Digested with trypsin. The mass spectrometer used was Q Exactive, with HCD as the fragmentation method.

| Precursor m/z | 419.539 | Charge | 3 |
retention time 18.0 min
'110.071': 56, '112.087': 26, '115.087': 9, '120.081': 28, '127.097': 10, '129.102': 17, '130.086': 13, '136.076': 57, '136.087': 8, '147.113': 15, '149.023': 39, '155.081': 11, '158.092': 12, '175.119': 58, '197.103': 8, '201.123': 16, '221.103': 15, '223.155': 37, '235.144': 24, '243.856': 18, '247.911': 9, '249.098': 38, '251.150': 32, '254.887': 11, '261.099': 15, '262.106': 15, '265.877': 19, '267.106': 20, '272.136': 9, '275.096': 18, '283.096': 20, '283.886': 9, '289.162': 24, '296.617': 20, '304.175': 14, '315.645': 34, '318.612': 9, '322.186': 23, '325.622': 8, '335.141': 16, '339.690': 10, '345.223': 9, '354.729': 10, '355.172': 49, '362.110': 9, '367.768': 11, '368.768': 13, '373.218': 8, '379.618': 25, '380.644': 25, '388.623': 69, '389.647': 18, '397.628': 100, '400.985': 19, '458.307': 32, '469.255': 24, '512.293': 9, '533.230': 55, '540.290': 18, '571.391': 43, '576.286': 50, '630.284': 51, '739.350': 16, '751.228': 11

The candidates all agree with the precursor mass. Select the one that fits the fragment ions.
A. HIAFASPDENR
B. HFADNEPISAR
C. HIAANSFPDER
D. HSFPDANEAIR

A, which is HIAFASPDENR. b and y ions matched in the spectrum: 9 for A, 1 for B, 3 for C and 1 for D.

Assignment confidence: 99%
Fragment matches: imm. H at 110.071 | imm. R-NH3 at 112.087 | imm. F at 120.081 | y1-NH3 at 158.092 | y1 at 175.119 | a2 at 223.155 | b2 at 251.150 | y2-NH3 at 272.136 | y2 at 289.162 | b3-H2O at 304.175 | y5 2+ at 315.645 | b3 at 322.186 | b4 at 469.255 | y4 at 533.230 | b5 at 540.290 | y5 at 630.284